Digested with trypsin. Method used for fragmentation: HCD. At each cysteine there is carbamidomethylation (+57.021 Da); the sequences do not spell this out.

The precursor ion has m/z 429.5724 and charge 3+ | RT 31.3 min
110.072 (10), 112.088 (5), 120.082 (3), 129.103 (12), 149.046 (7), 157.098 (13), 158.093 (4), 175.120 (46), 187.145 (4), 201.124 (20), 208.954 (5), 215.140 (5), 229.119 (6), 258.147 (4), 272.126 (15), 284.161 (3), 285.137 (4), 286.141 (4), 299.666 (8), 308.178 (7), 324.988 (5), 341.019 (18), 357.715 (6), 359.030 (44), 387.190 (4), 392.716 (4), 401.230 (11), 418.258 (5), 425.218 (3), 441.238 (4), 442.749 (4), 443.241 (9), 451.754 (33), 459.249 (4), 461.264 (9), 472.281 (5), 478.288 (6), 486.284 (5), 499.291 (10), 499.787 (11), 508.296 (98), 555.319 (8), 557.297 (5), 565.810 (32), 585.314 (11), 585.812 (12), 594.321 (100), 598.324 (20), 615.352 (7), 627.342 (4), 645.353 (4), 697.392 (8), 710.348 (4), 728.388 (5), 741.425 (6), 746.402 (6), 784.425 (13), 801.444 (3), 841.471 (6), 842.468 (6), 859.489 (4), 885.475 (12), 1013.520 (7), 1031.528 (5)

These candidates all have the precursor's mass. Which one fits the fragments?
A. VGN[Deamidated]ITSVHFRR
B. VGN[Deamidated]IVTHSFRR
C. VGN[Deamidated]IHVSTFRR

A fits best. Series b and y, matched ions: 12 for A, 9 for B and 8 for C.

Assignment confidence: high
Peaks accounted for:
110.072,immonium H
112.088,immonium R-NH3
120.082,immonium F
129.103,a2
157.098,b2
158.093,y1-NH3
175.120,y1
187.145,int IT-CO
201.124,int N[Deamidated]I-CO
215.140,int IT
229.119,int N[Deamidated]I
272.126,b3
285.137,int HF
286.141,int GN[Deamidated]I
299.666,y4-NH3^2
308.178,y4^2
357.715,y5^2
387.190,int GN[Deamidated]IT
392.716,y6-NH3^2
401.230,y6^2
425.218,int TSVH
441.238,int HFR
442.749,y7-H2O^2
443.241,y7-NH3^2
451.754,y7^2
461.264,y3-NH3
478.288,y3
499.291,y8-H2O^2
499.787,y8-NH3^2
508.296,y8^2
557.297,y9-NH3^2
565.810,y9^2
585.314,y10-H2O^2
585.812,y10-NH3^2
594.321,y10^2
598.324,y4-NH3
615.352,y4
697.392,y5-NH3
784.425,y6-NH3
885.475,y7-NH3